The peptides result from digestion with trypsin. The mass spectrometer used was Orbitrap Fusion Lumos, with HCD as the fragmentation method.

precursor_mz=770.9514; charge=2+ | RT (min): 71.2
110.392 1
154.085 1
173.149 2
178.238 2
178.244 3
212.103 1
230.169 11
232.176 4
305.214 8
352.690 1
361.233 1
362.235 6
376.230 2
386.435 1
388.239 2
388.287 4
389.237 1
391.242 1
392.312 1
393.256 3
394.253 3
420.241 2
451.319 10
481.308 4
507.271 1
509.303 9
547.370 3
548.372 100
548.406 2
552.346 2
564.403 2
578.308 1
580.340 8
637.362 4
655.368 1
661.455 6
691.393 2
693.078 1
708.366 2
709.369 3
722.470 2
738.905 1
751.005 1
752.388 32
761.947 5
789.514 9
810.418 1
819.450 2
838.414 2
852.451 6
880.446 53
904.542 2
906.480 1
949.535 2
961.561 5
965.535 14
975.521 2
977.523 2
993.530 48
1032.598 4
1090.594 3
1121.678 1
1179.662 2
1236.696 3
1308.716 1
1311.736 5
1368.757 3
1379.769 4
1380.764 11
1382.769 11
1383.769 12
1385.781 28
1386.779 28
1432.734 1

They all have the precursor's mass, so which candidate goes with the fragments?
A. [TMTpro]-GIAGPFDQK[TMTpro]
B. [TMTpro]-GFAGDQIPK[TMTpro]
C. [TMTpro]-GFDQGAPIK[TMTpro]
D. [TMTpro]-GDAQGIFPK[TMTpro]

Option B.

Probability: 99%
Fragment annotation: intact tag 305.214; b1 362.235; y1 451.319; a2 481.308; b2 509.303; y2 548.372; a3 552.346; b3 580.340; b4 637.362; y3 661.455; b5 752.388; p-H2O++ 761.947; y4 789.514; a6 852.451; b6 880.446; y5 904.542; y6 961.561; a7 965.535; b7-H2O 975.521; b7 993.530; y7 1032.598; y8 1179.662